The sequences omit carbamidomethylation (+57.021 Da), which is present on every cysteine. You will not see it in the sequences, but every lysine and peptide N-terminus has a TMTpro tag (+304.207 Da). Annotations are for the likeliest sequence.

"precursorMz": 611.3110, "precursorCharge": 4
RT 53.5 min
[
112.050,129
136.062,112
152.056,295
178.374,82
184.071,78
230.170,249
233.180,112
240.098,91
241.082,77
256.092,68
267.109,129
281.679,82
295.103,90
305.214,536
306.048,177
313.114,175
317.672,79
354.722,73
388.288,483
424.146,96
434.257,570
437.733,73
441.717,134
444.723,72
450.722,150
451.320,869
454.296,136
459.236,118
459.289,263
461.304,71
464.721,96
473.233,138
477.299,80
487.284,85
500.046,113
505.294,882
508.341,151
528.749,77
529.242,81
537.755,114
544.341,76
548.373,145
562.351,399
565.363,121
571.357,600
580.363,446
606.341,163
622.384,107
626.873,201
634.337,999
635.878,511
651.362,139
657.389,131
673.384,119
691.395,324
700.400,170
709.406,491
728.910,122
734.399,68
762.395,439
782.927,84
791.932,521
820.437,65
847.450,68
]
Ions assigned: 451.320: y1 +K; 580.363: y2 +E; 709.406: y3 +E; 571.357: y4(2+) +K; 635.878: y5(2+) +E; 700.400: y6(2+) +E; 728.910: y7(2+) +G; 434.257: b1 +E; 505.294: b2 +A; 634.337: b3 +E; 762.395: b4 +Q; 562.351: y2-18; 281.679: y2-18(2+); 691.395: y3-18; 626.873: y5-18(2+); 791.932: y9-98(2+); 487.284: b2-18; 477.299: a2; 606.341: a3; 734.399: a4; 820.437: internal EEKE; 305.214: tag ion
Possible sequences:
1) EAEQGS[+79.9663]GEEKEEK | high, 99%
Calculated mass: 2441.2145 Da
Mass error: +0.2 ppm
Bonds covered: 11 of 12
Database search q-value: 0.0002
Protein match: ATP-binding cassette sub-family F member 1 (Abcf1, Q6P542)
Measured neutral mass: 2441.215 Da
Residues whose order the peaks leave open: G5-S6

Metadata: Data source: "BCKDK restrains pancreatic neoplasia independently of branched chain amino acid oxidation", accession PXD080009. Organism(s): Mus musculus. Sample details: material: pancreas tissue; extract: phosphopeptide enrichment (Fe-NTA). Protein cleavage by trypsin. Instrument used: Orbitrap Fusion Lumos. Fragmentation used: HCD.